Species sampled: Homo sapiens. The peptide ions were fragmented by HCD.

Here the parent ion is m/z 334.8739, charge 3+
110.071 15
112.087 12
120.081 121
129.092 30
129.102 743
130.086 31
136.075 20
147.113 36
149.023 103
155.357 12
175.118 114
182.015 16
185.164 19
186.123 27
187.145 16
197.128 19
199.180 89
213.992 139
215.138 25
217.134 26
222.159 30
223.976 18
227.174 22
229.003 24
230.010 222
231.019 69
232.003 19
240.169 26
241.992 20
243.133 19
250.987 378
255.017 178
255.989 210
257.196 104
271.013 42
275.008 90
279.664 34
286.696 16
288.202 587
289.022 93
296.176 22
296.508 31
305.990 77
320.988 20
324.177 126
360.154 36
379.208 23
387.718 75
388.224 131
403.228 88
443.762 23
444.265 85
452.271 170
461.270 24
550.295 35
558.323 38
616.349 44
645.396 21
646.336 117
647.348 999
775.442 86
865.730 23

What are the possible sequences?
VKKPFDLR
Reliability: high

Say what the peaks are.
m/z 112.087: imm. R-NH3
m/z 120.081: imm. F
m/z 175.118: y1+
m/z 257.196: int KK
m/z 288.202: y2+
m/z 324.177: y5++
m/z 360.154: int PFD
m/z 388.224: y6++
m/z 403.228: y3+
m/z 443.762: y7-NH3++
m/z 452.271: y7++
m/z 550.295: y4+
m/z 647.348: y5+
m/z 775.442: y6+

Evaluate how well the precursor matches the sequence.
The expected m/z is 334.8747, making the error -2.3 ppm.

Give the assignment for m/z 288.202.
What appears at m/z 288.202 is y2+, namely the last 2 residues (LR), charge 1+.